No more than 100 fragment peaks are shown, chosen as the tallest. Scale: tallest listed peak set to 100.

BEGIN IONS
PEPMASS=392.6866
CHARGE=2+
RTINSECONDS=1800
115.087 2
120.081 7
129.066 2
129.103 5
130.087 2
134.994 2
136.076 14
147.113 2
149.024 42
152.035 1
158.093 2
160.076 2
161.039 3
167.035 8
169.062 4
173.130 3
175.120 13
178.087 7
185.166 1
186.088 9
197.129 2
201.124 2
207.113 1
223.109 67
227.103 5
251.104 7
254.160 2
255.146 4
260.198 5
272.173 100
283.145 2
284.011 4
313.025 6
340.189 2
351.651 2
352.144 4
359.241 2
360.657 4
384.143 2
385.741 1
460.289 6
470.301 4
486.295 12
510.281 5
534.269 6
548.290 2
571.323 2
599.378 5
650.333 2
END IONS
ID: SYFDPR
Estimated confidence: toss-up, 50%
Matched peaks:
| m/z | ion |
|---|---|
| 120.081 | F immonium |
| 136.076 | Y immonium |
| 158.093 | y1-NH3 |
| 175.120 | y1 |
| 223.109 | a2 |
| 251.104 | b2 |
| 254.160 | y2-H2O |
| 255.146 | y2-NH3 |
| 272.173 | y2 |
| 534.269 | y4 |

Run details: The sample was taken from Homo sapiens. The protein sample was treated with trypsin for digestion. MS/MS fragmentation: HCD.